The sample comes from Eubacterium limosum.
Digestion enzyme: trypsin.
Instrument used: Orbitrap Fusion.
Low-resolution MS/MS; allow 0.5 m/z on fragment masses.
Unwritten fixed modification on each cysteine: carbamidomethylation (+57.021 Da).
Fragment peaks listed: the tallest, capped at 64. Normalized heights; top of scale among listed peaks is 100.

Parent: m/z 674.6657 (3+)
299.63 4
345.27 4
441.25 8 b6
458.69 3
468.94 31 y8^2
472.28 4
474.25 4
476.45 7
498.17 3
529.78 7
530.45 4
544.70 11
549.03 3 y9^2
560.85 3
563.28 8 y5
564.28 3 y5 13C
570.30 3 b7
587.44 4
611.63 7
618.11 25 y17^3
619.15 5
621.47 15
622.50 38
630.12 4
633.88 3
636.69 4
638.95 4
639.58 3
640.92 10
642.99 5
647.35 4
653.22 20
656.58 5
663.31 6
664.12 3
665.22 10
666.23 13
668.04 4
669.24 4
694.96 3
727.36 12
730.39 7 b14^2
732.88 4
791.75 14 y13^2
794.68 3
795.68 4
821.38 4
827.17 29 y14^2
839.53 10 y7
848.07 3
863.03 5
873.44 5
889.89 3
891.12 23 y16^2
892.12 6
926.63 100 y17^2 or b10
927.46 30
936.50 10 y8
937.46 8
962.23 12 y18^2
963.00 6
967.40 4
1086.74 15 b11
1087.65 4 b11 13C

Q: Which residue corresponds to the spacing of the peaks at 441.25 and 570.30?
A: A residue mass of 129.04, that of glutamate (E), matches the observed gap of 129.05.

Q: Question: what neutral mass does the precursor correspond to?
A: The neutral mass is 2020.975 Da, from (m/z − 1.00728) × 3.

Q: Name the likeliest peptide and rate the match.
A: VAAGAAEIDKCPYITDEAK (99%)

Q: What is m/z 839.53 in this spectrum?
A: m/z 839.53: y7, the last 7 residues (YITDEAK), charge 1+.

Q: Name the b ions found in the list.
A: b6, b7, b11 and b14.

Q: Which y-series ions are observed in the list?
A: y5, y7, y8, y9, y13, y14, y16, y17 and y18.

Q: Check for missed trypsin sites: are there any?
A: The peptide has 1, after K10.